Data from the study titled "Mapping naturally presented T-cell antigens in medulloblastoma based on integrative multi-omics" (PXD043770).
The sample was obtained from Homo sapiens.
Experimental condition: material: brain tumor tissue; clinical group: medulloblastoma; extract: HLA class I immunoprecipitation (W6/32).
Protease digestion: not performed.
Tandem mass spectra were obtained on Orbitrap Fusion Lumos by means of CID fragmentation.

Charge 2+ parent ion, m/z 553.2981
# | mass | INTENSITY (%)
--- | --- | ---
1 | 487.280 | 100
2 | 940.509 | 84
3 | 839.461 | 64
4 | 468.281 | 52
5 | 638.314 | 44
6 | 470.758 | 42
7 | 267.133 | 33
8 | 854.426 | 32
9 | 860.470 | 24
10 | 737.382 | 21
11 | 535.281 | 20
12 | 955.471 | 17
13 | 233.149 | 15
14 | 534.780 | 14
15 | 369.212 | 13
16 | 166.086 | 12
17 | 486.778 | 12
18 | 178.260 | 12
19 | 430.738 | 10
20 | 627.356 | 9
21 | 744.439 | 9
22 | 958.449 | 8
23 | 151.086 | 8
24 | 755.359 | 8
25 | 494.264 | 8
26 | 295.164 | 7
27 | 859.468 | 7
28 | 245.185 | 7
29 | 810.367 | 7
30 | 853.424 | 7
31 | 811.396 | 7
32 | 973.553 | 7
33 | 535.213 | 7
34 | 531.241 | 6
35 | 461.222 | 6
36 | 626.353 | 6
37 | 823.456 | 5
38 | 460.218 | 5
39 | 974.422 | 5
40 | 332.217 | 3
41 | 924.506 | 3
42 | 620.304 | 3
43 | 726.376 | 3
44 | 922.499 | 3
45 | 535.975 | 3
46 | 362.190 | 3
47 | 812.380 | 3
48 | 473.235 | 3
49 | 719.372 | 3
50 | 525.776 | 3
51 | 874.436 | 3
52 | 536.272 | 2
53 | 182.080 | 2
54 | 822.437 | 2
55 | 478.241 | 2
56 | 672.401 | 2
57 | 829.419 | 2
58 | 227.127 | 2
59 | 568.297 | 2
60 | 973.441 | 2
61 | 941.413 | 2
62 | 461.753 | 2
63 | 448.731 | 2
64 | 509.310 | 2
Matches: {"SPALVGSNITF": "99%"}
PTMs: none; Elemental formula: C50H80N12O16; Calculated monoisotopic mass: 1104.5815 Da; Intensity explained: 42%; Backbone bonds with an ion: 6 of 10; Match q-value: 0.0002; Taxon: Homo sapiens; Precursor neutral mass: 1104.582 Da; Order taken from the database: S1-L4, G6-S7
Peak assignments: y1 (166.086); y2 (267.133); b4 (369.212); b5 (468.281); y4 (494.264); y6-18 (620.304); y6 (638.314); y7-18 (719.372); b8 (726.376); y7 (737.382); b9-17 (822.437); b9 (839.461); b10-18 (922.499); b10 (940.509)